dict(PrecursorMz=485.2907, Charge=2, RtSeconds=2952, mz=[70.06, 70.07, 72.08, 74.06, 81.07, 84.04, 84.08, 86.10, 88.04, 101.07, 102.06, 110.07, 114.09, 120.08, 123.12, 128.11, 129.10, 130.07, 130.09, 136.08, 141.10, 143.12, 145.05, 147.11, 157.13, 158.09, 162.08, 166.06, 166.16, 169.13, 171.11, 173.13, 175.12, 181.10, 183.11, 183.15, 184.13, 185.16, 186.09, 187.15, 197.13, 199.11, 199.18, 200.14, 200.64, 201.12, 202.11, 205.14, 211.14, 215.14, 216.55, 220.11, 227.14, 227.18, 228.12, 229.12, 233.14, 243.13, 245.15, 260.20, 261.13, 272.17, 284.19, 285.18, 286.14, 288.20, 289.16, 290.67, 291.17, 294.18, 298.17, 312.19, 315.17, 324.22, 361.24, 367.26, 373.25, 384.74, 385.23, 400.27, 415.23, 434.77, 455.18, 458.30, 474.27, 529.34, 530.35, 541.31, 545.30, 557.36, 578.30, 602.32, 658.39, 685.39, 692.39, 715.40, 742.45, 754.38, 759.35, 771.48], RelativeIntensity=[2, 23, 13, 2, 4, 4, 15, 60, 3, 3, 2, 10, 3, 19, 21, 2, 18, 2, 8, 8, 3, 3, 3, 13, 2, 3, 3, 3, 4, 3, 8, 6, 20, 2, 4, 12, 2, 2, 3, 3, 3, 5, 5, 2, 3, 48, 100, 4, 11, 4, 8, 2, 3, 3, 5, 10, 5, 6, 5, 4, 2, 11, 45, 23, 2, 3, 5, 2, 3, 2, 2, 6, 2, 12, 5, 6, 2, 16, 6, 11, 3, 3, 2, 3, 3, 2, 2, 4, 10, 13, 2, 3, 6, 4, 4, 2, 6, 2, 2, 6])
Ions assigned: 70.07 -> P immonium; 72.08 -> V immonium; 74.06 -> a1; 84.04 -> E-H2O immonium; 86.10 -> L/I immonium; 102.06 -> E immonium; 158.09 -> y1-NH3; 171.11 -> a2; 175.12 -> y1; 181.10 -> b2-H2O; 199.11 -> b2; 294.18 -> b3-H2O; 312.19 -> b3; 434.77 -> y8++; 474.27 -> y4; 545.30 -> y5; 658.39 -> y6; 771.48 -> y7
Top candidate: TPLIAAVER
Posterior probability: 99%
Also possible: nothing close
Error: +1.4 ppm
Backbone bonds with an ion: 6 of 8
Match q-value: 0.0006
Source protein: 2-5A-dependent ribonuclease (Rnasel, Q05921)
Neutral mass: 968.567 Da
Residues the ladder does not order: A6-E8

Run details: Species: Mus musculus. Conditions of this sample: strain: C57BL/6; material: jejunum enterocytes. Proteolytic enzyme: trypsin. The method of fragmentation was HCD.